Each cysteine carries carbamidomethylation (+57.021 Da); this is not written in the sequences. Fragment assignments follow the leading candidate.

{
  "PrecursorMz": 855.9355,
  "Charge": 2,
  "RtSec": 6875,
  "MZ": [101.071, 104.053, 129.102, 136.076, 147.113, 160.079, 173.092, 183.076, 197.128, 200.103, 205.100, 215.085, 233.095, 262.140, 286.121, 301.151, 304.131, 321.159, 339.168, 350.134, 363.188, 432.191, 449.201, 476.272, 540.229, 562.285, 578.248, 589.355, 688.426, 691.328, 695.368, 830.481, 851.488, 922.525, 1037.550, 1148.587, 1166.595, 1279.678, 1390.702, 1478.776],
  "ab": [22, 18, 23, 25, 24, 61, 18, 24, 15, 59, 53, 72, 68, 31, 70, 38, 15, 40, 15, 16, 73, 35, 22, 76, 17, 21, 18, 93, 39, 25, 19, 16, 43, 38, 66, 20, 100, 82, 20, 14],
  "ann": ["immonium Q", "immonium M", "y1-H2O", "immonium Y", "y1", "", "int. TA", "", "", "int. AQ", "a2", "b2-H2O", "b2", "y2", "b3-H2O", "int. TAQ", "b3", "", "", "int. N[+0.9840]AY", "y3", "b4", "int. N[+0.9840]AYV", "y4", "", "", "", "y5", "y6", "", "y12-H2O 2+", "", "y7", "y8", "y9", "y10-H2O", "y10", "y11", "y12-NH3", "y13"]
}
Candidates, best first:
  MTAQLEN[+0.9840]AYVLLTDK (very strong, 99%)
Molecular formula: C75H123N17O26S | Theoretical neutral mass: 1709.8546 Da | Mass error: +1.1 ppm | Share of listed intensity explained: 84% | Bonds covered: 13 of 14 | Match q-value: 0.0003 | Source protein: Chaperonin GroEL (groEL, A0AAI8QI73) | Residues: 210-224 | Observed mass: 1709.856 Da | Stretches of unproven order: M1-T2

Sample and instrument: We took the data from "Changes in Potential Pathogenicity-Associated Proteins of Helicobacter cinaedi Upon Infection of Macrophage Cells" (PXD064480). Species: Helicobacter cinaedi CCUG 18818 = ATCC BAA-847. Sample details: strain: ATCC BAA-847. Cleavage enzyme: trypsin. Analysis was carried out on Q Exactive HF.